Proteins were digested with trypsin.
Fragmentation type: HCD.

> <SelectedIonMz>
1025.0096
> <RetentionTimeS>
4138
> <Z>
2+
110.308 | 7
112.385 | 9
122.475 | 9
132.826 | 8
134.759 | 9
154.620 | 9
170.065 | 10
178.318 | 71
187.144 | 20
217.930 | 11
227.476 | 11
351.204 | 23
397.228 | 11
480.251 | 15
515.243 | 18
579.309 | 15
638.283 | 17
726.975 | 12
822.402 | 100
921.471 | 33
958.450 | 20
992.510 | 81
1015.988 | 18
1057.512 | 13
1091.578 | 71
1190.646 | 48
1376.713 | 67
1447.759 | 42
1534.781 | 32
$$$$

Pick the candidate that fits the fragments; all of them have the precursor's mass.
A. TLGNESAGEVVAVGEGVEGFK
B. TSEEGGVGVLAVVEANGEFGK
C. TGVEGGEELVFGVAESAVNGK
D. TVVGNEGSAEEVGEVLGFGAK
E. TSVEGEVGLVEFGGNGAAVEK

A: TLGNESAGEVVAVGEGVEGFK. b and y ions with a match: 13 for A, 2 for B, 0 for C, 0 for D and 0 for E.

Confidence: 99%
Ions assigned: {"187.144": "a2", "351.204": "y3", "480.251": "y4", "515.243": "b5", "822.402": "y8", "921.471": "y9", "958.450": "b10", "992.510": "y10", "1057.512": "b11", "1091.578": "y11", "1190.646": "y12", "1376.713": "y14", "1447.759": "y15", "1534.781": "y16"}